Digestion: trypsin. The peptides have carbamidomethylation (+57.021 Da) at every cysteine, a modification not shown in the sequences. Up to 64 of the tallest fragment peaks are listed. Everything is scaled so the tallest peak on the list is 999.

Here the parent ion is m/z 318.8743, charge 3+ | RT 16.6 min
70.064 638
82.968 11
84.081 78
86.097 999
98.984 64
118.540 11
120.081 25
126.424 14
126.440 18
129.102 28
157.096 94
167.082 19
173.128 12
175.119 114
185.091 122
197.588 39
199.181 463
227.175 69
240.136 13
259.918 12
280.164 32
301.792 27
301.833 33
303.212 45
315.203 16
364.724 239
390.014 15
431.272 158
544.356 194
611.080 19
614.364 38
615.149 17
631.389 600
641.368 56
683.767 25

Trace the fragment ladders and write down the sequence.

Neutral mass 953.601 Da (precursor m/z 318.8743, 3+).

The y-ion series, read from the C-terminus, with a start of 19.018 (water plus a proton):
y1 175.119: +156.101 = R
y2 303.212: +128.093 = K
y3 431.272: +128.060 = Q
y4 544.356: +113.084 = L/I
y5 631.389: +87.033 = S
Remaining mass between the last y ion and MH+: 323.22 = a gap, not read here

Sequence with mass gaps: [323.22 Da]SLQKR. I and L are not distinguished.

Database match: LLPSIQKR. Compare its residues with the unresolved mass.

Gap 323.22 -> LLP (323.221)
Calculated mass 953.602 Da; observed 953.601 Da.

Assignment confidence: 0.99
Fragment ions: 175.12 (y1); 303.21 (y2); 431.27 (y3); 544.36 (y4); 631.39 (y5); 364.72 (y6^2); 227.18 (b2); 614.36 (y5-NH3); 199.18 (a2); 157.10 (int. PS-CO); 167.08 (int. PS-H2O); 185.09 (int. PS); 70.06 (imm P); 84.08 (imm K-NH3); 86.10 (imm L/I)